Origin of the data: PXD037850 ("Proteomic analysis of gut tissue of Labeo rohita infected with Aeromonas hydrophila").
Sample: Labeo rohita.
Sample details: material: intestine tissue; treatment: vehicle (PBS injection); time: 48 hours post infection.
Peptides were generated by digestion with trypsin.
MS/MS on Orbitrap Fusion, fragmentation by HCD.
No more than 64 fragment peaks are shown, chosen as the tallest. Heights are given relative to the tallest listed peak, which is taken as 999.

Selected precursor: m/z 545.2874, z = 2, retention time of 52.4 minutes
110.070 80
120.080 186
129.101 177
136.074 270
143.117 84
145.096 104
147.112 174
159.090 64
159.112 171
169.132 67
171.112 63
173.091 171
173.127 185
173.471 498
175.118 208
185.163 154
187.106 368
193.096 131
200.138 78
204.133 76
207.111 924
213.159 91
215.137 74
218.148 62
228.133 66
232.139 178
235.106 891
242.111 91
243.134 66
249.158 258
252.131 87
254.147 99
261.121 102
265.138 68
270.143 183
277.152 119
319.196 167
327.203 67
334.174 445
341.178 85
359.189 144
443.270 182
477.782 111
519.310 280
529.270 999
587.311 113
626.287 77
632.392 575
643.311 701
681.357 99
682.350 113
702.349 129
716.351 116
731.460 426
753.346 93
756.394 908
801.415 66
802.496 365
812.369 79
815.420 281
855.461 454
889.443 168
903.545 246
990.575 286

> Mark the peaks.
175.12: y1 | 232.14: y2 | 529.27: y5 | 265.14: y5++ | 643.31: y6 | 756.39: y7 | 855.46: y8 | 235.11: b2 | 334.17: b3 | 626.29: y6-NH3 | 207.11: a2 | 185.16: int(VL-CO) | 200.14: int(LN-CO) | 213.16: int(VL) | 228.13: int(LN) | 327.20: int(VLN) | 120.08: immonium F

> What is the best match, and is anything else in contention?
SFVLNPAEGR (0.99)
Probably mixed in: VSTAVLSITAK (2+), giving 147.11: y1 | 187.11: b2 | 218.15: y2 | 319.20: y3 | 359.19: b4 | 519.31: y5 | 632.39: y6 | 731.46: y7 | 802.50: y8 | 903.55: y9 | 990.58: y10